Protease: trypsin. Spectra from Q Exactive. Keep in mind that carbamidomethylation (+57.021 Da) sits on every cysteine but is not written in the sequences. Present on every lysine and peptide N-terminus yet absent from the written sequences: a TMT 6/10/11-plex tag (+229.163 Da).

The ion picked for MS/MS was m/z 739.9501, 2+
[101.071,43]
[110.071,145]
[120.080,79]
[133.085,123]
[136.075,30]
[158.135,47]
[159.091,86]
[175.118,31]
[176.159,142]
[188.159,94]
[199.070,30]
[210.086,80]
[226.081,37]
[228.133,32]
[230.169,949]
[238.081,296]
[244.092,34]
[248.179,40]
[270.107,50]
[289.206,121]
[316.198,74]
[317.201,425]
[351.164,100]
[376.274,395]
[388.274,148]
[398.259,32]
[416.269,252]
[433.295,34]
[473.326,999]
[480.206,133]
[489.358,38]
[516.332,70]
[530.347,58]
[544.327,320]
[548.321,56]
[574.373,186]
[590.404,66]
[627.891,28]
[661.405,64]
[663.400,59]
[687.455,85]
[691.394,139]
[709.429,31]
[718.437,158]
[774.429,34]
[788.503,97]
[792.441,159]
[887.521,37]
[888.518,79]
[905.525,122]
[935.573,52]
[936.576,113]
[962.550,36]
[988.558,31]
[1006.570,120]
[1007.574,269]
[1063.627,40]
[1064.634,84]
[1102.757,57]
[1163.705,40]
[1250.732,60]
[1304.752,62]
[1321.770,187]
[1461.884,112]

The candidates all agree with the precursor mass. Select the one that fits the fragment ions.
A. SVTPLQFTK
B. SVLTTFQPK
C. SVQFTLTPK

C
Count of matched b and y ions: 4 for A, 6 for B and 14 for C.

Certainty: 0.99
Fragment assignments: y2 (473.326), cleaved tag (230.169), b1 (317.201), y1 (376.274), b3 (544.327), b2 (416.269), y3 (574.373), b5 (792.441), a2 (388.274), b4 (691.394), b6 (905.525), a1 (289.206), b7 (1006.570), y5 (788.503), y4 (687.455), F immonium (120.080), a3 (516.332), a4 (663.400), y6 (935.573), Q immonium (101.071), y7 (1063.627), b6-H2O (887.521), b5-H2O (774.429), internal VQ (228.133), b2-H2O (398.259), b7-H2O (988.558)